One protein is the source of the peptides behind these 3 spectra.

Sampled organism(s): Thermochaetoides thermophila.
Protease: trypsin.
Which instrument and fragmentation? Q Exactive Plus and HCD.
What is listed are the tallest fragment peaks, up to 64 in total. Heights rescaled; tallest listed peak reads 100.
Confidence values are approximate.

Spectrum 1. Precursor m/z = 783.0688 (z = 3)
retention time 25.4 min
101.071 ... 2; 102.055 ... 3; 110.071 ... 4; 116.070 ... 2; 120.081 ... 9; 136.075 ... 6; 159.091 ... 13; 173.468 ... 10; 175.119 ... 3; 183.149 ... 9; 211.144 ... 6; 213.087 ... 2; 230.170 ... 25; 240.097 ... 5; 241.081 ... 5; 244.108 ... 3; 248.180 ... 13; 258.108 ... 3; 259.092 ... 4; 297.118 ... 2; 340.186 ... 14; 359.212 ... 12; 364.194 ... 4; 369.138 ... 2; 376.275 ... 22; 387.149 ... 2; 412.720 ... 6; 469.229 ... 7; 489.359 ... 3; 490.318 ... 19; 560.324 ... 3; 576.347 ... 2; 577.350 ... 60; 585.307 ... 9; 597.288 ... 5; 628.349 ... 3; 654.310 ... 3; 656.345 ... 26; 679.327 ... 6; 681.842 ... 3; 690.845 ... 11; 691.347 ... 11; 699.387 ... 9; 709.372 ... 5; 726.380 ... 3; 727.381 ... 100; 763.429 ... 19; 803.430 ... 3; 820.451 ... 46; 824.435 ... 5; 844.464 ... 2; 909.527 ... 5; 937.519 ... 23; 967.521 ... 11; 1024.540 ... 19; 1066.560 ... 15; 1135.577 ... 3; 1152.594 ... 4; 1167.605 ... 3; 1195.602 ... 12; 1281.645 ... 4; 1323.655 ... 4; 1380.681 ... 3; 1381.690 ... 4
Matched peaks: y1 +K(+229.16) at 376.28; y2 +N at 490.32; y3 +S at 577.35; y4 +W at 763.43; y5 +G at 820.45; y6 +F at 967.52; y7 +G at 1024.54; y8 +Q at 1152.59; y9 +E at 1281.65; b1 +(+229.16)-E at 359.21; b3 +PE at 585.31; b4 +A at 656.35; b5 +A at 727.38; b6 +P at 824.44; b7 +I at 937.52; b8 +E at 1066.56; b9 +E at 1195.60; b10 +Q at 1323.66; b11 +G at 1380.68; y3-NH3 at 560.32; y5-NH3 at 803.43; y8-NH3 at 1135.58; b5-H2O at 709.37; a4 at 628.35; a5 at 699.39; a7 at 909.53; a9 at 1167.61; int(PI-CO) at 183.15; int(PI) at 211.14; int(EQ-H2O) at 240.10; int(EE-H2O) at 241.08; int(GW) at 244.11; int(EQ) at 258.11; int(EE) at 259.09; int(PIE) at 340.19; int(EEQ-H2O) at 369.14; int(EEQ) at 387.15; int(PIEE) at 469.23; int(PIEEQ) at 597.29; int(PIEEQG) at 654.31; imm. Q at 101.07; imm. E at 102.06; imm. F at 120.08; imm. W at 159.09; cleaved tag at 230.17; b11 isotope at 1381.69
Peptide matches:
- (+229.16)-EPEAAPIEEQGFGWSNK(+229.16) 99%

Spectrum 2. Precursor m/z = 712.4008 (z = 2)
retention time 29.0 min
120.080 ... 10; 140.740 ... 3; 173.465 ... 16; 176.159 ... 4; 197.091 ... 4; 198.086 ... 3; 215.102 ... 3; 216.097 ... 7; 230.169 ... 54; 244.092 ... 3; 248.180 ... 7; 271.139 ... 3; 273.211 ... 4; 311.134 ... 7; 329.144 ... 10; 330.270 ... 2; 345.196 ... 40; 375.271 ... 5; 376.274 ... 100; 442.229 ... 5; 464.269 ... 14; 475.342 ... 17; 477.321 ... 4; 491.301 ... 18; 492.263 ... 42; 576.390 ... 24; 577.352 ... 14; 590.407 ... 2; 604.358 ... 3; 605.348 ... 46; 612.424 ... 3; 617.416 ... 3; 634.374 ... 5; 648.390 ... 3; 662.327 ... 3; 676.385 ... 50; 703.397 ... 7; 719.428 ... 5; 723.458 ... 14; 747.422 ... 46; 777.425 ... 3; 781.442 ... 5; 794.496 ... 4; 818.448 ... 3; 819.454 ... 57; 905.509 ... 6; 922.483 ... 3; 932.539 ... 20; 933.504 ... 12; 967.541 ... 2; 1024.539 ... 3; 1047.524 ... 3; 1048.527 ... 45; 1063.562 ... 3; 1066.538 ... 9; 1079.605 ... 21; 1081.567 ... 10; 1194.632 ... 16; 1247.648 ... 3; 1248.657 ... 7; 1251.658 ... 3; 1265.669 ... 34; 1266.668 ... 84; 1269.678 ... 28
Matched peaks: y1 +K(+229.16) at 376.27; y2 +D at 491.30; y5 +AAW at 819.45; y6 +I at 932.54; y7 +F at 1079.61; b1 +(+229.16)-D at 345.20; b2 +F at 492.26; b3 +I at 605.35; b4 +A at 676.39; b5 +A at 747.42; b6 +W at 933.50; b7 +D at 1048.53; a2 at 464.27; a3 at 577.35; a4 at 648.39; a5 at 719.43; a6 at 905.51; parent-H2O++ at 703.40; imm. F at 120.08; cleaved tag at 230.17
Peptide matches:
- (+229.16)-DFIAAWDK(+229.16) 99%

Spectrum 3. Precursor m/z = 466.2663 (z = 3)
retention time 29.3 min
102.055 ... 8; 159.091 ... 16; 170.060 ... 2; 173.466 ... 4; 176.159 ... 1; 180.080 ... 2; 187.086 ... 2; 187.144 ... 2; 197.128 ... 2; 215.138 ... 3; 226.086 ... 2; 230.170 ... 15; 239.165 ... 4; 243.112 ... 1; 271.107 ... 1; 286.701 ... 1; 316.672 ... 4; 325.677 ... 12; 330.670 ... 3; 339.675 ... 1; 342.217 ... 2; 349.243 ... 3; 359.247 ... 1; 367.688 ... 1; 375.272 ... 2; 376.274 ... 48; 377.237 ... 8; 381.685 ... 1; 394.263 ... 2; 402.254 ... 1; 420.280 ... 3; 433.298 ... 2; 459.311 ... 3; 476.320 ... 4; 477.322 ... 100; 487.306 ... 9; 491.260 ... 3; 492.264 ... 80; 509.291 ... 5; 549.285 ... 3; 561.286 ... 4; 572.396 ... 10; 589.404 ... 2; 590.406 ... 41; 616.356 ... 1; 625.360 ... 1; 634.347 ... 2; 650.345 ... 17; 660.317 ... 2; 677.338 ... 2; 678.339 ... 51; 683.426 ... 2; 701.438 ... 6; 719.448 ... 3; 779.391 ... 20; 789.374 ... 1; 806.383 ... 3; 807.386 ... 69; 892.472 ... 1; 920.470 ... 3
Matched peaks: y1 +K(+229.16) at 376.27; y2 +T at 477.32; y2++ at 239.17; y3 +L at 590.41; y4 +E at 719.45; b1 +(+229.16)-F at 377.24; b2 +D at 492.26; b3 +W at 678.34; b4 +E at 807.39; b5 +L at 920.47; y1-NH3 at 359.25; y2-H2O at 459.31; y3-H2O at 572.40; y3-H2O++ at 286.70; y4-H2O at 701.44; b4-H2O at 789.37; a1 at 349.24; a3 at 650.35; a4 at 779.39; a5 at 892.47; int(LT-CO) at 187.14; int(LT-H2O) at 197.13; int(LT) at 215.14; imm. E at 102.06; imm. W at 159.09; cleaved tag at 230.17
Peptide matches:
- (+229.16)-FDWELTK(+229.16) 99%

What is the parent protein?
Catalase-peroxidase (katG, G0SFS6, Chaetomium thermophilum).

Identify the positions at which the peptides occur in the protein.
EPEAAPIEEQGFGWSNK (276-292), FDWELTK (328-334), DFIAAWDK (704-711).

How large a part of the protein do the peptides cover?
They cover 32 of 723 residues (4%).